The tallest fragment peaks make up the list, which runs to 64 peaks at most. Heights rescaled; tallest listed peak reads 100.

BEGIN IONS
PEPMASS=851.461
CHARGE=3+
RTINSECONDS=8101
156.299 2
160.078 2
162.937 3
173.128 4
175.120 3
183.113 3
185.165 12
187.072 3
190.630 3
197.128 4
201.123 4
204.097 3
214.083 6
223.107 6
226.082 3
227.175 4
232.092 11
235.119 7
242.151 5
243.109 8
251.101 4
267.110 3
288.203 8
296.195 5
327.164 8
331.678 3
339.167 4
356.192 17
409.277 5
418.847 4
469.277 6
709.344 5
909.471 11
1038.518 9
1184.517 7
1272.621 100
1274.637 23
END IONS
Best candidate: SGSLQILNQLLLPHETVYEEIR
Reliability: 0.90
Modifications: none | Monoisotopic mass: 2551.3646 Da | Matched intensity: 71% | Bonds covered: 7 of 21 | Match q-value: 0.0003 | Measured neutral mass: 2551.361 Da | Residues whose order the peaks leave open: S1-S3, L4-L12, P13-H14, T16-V17, Y18-E20
Annotation: 175.120 is y1+ +R | 288.203 is y2+ +I | 709.344 is y5+ +YEE | 909.471 is y7+ +TV | 1038.518 is y8+ +E | 1272.621 is y10+ +PH | 232.092 is b3+ +SGS | 214.083 is b3-H2O+ | 327.164 is b4-H2O+ | 204.097 is a3+ | 173.128 is internal-SL-CO | 183.113 is internal-SL-H2O | 201.123 is internal-SL | 227.175 is internal-IL | 235.119 is internal-PH | 242.151 is internal-LQ | 243.109 is internal-NQ | 267.110 is internal-HE | 356.192 is internal-LNQ | 469.277 is internal-QILN

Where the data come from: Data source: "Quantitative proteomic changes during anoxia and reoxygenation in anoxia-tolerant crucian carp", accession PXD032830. The sample: organism: Carassius carassius. The enzyme used for digestion was trypsin. Instrument for these spectra: Q Exactive.